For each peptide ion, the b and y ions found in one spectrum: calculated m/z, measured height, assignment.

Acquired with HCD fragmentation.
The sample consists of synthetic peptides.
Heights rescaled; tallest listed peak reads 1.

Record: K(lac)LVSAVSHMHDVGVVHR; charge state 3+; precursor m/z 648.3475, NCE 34
781.432:0.501 "y7"
670.413:0.123 "b6"
571.345:0.344 "b5"
413.276:0.148 "b3"
411.246:0.417 "y3"
314.207:0.163 "b2"
312.178:0.451 "y2"
175.119:1.000 "y1"

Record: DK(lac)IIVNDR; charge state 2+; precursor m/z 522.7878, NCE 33
729.425:1.000 "y6"
616.341:0.924 "y5"
542.318:0.013 "b4"
503.257:0.388 "y4"
429.234:0.192 "b3"
404.189:0.130 "y3"
316.150:0.734 "b2"
290.146:0.022 "y2"
175.119:0.231 "y1"

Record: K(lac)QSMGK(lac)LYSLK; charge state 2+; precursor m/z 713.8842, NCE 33
823.492:0.630 "y6"
510.292:0.584 "y4"
416.214:0.161 "b3"
347.229:0.748 "y3"
329.182:0.124 "b2"
260.197:0.235 "y2"
147.113:1.000 "y1"

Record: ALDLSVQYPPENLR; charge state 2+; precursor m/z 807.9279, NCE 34
1315.700:0.310 "y11"
1202.616:0.180 "y10"
1115.584:0.150 "y9"
1016.516:0.171 "y8"
888.457:0.170 "y7"
725.394:0.496 "y6"
500.271:0.190 "b5"
300.155:0.171 "b3"
288.203:0.248 "y2"
185.128:0.208 "b2"
175.119:1.000 "y1"

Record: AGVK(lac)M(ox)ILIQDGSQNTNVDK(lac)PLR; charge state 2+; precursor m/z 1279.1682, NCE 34
1869.966:0.218 "y16"
1756.882:0.399 "y15"
1643.798:0.563 "y14"
1515.740:0.361 "y13"
1400.713:0.651 "y12"
1128.601:0.209 "y9"
801.454:0.296 "b7"
688.370:0.204 "b6"
585.372:1.000 "y4"
575.286:0.276 "b5"
428.250:0.203 "b4"
385.256:0.383 "y3"
175.119:0.443 "y1"

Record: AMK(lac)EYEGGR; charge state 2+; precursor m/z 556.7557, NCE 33
1041.467:0.028 "y8"
910.427:0.938 "y7"
710.310:1.000 "y6"
581.268:0.715 "y5"
532.244:0.017 "b4"
521.237:0.073 "y8(2+)"
455.717:0.160 "y7(2+)"
418.204:0.181 "y4"
403.201:0.207 "b3"
289.162:0.234 "y3"
232.140:0.021 "y2"
203.085:0.096 "b2"
175.119:0.091 "y1"

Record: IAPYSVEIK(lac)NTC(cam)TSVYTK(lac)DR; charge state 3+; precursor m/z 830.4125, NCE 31
1288.678:0.006 "b11"
1201.552:0.008 "y9"
1188.573:0.022 "y19(2+)"
1187.631:0.015 "b10"
1073.588:0.086 "b9"
1041.521:0.338 "y8"
1022.996:0.040 "y16(2+)"
949.964:0.027 "b16(2+)"
940.473:0.645 "y7"
873.472:0.070 "b8"
853.441:0.388 "y6"
760.388:0.222 "b7"
754.373:1.000 "y5"
644.843:0.007 "b11(2+)"
631.345:0.014 "b6"
591.310:0.329 "y4"
532.277:0.048 "b5"
490.262:0.233 "y3"
445.245:0.042 "b4"
427.224:0.008 "y6(2+)"
377.690:0.035 "y5(2+)"
296.158:0.010 "y4(2+)"
290.146:0.153 "y2"
282.181:0.072 "b3"
185.128:0.250 "b2"
175.119:0.399 "y1"